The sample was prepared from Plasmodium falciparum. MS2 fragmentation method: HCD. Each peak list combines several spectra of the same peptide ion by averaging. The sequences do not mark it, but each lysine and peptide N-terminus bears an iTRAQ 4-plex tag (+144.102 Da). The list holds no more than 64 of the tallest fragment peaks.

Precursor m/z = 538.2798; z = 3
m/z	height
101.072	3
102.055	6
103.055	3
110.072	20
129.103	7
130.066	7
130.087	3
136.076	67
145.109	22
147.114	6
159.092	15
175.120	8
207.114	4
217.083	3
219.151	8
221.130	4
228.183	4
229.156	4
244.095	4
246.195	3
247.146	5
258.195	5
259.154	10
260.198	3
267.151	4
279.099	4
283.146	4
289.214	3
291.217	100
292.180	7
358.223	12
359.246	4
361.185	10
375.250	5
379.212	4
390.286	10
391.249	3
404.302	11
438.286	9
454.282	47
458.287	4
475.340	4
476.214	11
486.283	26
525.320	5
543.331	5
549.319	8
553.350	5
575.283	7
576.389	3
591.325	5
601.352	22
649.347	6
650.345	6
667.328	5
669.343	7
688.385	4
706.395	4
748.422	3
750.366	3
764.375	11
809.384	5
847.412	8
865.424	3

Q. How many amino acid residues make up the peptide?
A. 10 residues in total.

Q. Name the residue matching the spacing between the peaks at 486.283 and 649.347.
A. Difference 163.064, in line with tyrosine (Y) (residue mass 163.063).

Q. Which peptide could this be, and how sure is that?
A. NVQYDTFFYK
ID confidence: secure, 99%

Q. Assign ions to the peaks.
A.
- 291.217: y1
- 454.282: y2
- 601.352: y3
- 748.422: y4
- 259.154: b1
- 358.223: b2
- 486.283: b3
- 649.347: b4
- 764.375: b5
- 865.424: b6
- 847.412: b6-H2O
- 458.287: a3
- 217.083: internal DT
- 279.099: internal YD
- 101.072: immonium Q
- 136.076: immonium Y
- 145.109: whole tag